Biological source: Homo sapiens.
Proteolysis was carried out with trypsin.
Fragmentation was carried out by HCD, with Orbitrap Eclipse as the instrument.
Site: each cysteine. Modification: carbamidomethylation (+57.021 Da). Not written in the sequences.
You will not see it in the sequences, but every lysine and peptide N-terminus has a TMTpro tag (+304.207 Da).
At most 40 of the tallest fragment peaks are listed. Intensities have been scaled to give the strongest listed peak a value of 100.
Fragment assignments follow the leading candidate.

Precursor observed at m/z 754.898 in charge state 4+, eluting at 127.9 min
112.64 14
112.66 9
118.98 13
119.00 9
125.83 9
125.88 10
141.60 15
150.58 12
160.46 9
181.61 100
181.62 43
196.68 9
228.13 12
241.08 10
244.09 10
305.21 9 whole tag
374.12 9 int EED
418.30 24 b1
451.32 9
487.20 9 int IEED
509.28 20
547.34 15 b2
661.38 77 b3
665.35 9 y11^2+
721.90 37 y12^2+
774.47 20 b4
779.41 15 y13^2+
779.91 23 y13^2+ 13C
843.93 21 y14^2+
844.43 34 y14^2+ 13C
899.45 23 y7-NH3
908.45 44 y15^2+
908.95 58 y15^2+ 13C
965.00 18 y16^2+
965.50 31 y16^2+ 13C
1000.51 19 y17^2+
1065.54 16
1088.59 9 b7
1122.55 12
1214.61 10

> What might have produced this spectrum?
LENLNEAIEEDIVQSVLRPTNCR [confident]

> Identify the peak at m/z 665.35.
The ion observed at m/z 665.35 is y11^2+. It represents the last 11 residues (VQSVLRPTNCR), charge 2+.

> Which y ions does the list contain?
y11, y12, y13, y14, y15, y16 and y17.

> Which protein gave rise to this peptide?
Wings apart-like protein homolog (WAPL, Q7Z5K2), residues 272 to 294.

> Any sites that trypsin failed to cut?
No missed cleavages.